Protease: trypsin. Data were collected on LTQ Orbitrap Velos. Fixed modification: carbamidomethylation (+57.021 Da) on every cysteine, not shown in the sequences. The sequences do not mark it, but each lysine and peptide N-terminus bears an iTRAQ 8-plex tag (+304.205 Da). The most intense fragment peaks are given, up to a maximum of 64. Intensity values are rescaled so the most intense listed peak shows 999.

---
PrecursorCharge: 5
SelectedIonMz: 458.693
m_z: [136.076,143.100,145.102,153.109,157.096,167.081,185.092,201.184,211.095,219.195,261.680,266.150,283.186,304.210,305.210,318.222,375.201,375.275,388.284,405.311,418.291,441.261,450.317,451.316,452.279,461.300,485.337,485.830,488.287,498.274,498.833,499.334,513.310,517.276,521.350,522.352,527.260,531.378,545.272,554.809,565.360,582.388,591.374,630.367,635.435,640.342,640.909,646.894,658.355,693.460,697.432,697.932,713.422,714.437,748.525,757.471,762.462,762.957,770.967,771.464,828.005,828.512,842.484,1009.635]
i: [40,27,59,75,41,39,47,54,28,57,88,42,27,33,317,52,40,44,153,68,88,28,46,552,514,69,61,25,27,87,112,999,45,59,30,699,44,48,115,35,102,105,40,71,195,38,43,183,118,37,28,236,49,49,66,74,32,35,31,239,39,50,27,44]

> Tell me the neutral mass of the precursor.
The expression (m/z − 1.00728) × 5 evaluates to 2288.429 Da.

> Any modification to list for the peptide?
No reportable modification.

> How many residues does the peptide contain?
It contains 13 residues.

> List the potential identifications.
FLKPSVGGFLLAK, probability 0.99

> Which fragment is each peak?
{"internal-VG": 157.10, "internal-PS-H2O": 167.08, "internal-PS": 185.09, "y2++": 261.68, "tag ion": 305.21, "y3++": 318.22, "internal-GGFL": 375.20, "y1": 451.32, "b1": 452.28, "b3++": 499.33, "y2": 522.35, "internal-PSVGGF": 545.27, "b2": 565.36, "b5++": 591.37, "y3": 635.44, "b6++": 640.91, "y10++": 646.89, "b8++": 697.93, "y4": 748.53, "b9-H2O++": 762.46, "b9-NH3++": 762.96, "b9++": 771.46, "b10++": 828.01, "b10++ M+1": 828.51, "y7": 1009.64}

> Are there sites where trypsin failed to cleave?
No missed cleavages.

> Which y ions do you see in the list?
y1, y2, y3, y4, y7 and y10.

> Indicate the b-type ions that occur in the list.
b1, b2, b3, b5, b6, b8, b9 and b10.